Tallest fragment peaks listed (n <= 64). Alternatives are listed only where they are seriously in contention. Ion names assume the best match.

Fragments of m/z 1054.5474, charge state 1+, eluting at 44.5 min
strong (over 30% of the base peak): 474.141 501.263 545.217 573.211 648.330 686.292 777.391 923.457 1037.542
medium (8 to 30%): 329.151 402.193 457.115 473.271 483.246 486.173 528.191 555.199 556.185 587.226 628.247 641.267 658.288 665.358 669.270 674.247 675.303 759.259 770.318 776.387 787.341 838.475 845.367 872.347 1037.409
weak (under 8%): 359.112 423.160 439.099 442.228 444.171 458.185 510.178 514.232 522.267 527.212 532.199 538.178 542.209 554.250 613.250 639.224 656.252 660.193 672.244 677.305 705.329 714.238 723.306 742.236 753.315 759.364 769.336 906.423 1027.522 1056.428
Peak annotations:
501.26: b5
648.33: b6
923.46: b8
776.39: b7
402.19: b4
838.48: y7
473.27: a5
906.42: b8-17
522.27: int VFQF
759.36: b7-17
Candidate peptides:
1. TDGKVFQFL: 99%
Mods: none
Mass error: -8.9 ppm
Explained intensity: 19%
Bond coverage: 6 of 8
Species: Homo sapiens
Precursor neutral mass: 1053.540 Da
Probably mixed in: DENDVITCF/1 at m/z 1055.43, with b3 359.11, b4 474.14, b5 573.21, b6 686.29, b7 787.34

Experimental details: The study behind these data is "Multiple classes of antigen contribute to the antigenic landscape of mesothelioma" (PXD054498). The origin of the sample is Homo sapiens. The workflow contained no protease digestion step. MS used: Bruker Daltonics timsTOF series.